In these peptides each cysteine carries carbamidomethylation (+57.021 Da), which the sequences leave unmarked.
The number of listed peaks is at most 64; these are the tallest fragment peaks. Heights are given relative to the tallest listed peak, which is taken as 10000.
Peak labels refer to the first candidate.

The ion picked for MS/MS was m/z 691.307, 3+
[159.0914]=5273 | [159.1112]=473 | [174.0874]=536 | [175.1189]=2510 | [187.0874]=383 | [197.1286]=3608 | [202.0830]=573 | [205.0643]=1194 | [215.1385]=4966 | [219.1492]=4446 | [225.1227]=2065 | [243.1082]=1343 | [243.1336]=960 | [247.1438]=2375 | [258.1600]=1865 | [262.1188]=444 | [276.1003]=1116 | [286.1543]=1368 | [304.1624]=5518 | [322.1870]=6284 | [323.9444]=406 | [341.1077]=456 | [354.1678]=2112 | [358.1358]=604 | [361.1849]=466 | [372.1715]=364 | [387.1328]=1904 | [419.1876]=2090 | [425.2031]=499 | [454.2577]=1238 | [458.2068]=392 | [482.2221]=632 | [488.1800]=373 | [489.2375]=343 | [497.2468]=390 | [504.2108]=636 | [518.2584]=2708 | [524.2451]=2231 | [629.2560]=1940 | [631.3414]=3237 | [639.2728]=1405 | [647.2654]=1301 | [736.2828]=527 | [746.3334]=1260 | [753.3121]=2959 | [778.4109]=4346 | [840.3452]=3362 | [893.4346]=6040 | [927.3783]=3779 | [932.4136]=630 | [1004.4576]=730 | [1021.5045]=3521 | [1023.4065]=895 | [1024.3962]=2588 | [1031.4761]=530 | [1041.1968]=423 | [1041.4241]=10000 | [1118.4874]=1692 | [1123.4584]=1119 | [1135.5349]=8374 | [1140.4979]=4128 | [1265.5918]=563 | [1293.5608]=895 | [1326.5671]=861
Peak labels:
mz,ion
159.0914,immonium W
174.0874,int(NS-CO)
175.1189,y1
202.0830,int(NS)
205.0643,int(GM(ox))
215.1385,a2
225.1227,b2-H2O
243.1336,b2
258.1600,int(VW-CO)
276.1003,int(AGM(ox))
286.1543,int(VW)
322.1870,y2
354.1678,b3-H2O
372.1715,b3
425.2031,b4-H2O
482.2221,b5-H2O
524.2451,y4
629.2560,b6-H2O
639.2728,y5
647.2654,b6
736.2828,y6-NH3
746.3334,b7
753.3121,y6
840.3452,y7
927.3783,y8
932.4136,b8
1023.4065,y9-H2O
1024.3962,y9-NH3
1031.4761,b9
1041.4241,y9
1123.4584,y10-NH3
1140.4979,y10
1326.5671,y11
Proposed sequence: EIEAGM(ox)VWVNSSNDSDFR
Match probability: 0.99
Share of listed intensity explained: 54%; Cleavages seen: 13 of 17; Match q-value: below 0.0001; Protein match: aldehyde dehydrogenase (NAD(+)) (SMACR_06449, A0A8S8ZH80); Protein positions: 493-510; Taxon: Sordaria macrospora; Order not fixed by the main ion series: E1-I2, A4-M6, S15-D16

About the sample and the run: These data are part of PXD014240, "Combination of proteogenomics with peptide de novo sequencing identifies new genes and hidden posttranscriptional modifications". Sample organism: Sordaria macrospora. Sample conditions: strain: R19027 (wild type); genotype: wild type; genome: PRJNA391581; material: mycelium; time: 7 days; medium: BMM liquid medium; method: trypsin digestion, pH 8. Enzyme: trypsin.